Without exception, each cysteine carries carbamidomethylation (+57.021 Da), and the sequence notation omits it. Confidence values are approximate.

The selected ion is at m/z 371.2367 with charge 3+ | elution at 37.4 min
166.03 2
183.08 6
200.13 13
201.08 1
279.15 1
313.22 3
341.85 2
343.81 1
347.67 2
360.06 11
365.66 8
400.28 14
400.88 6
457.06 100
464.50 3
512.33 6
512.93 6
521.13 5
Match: AQILEILRR [confident]
Chemical formula: C49H90N16O13
Calculated monoisotopic mass: 1110.6873 Da
Intensity explained: 76%
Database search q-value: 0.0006
Neutral mass: 1110.688 Da
Residues whose order the peaks leave open: L4-R9
Peaks accounted for:
- 183.08: b2-NH3
- 200.13: b2
- 365.66: precursor-H2O^3
- 400.28: y6^2
- 457.06: y7^2
- 521.13: y8^2

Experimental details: Recorded for this sample: run type: standard; material: synthetic tryptic peptide pool. Measured on Orbitrap Fusion ETD (CID). Fragment m/z values are accurate only to about 0.5. The sample consists of synthetic peptides.